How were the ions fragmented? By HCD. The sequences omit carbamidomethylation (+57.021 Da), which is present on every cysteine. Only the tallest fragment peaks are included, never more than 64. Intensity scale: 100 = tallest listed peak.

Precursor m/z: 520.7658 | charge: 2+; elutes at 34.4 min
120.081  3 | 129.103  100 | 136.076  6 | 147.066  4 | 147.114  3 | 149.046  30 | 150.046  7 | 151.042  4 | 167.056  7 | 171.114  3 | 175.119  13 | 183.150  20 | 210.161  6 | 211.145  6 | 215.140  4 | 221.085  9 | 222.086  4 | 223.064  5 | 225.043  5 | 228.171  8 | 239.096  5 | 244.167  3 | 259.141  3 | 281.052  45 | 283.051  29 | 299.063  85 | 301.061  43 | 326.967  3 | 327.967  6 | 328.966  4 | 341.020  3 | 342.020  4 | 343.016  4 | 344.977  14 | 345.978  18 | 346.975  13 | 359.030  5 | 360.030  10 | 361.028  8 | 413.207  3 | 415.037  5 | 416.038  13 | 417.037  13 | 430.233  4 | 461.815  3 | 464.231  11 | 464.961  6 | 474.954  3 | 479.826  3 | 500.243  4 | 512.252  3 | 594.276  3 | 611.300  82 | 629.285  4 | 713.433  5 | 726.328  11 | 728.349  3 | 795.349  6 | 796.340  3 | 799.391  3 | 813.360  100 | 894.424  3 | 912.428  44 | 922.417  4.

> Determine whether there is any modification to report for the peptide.
No, nothing to report.

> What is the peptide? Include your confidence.
KVSDFGMTR (0.99)

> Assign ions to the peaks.
813.360: y7, 611.300: y5, 912.428: y8, 175.119: y1, 726.328: y6, 464.231: y4, 228.171: b2, 211.145: b2-NH3, 210.161: b2-H2O, 795.349: y7-H2O, 430.233: b4, 120.081: imm. F, 512.252: prec-NH3²⁺, 796.340: y7-NH3, 259.141: y2-NH3, 594.276: y5-NH3, 894.424: y8-H2O, 413.207: b4-NH3

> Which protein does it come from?
Tyrosine-protein kinase ITK/TSK (ITK, Q08881), residues 497 to 505 (shared; other genes: 1).

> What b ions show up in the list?
b2 and b4.

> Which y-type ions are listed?
y1, y4, y5, y6, y7 and y8.

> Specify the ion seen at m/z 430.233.
That peak, m/z 430.233, is b4: the first 4 residues (KVSD), charge 1+.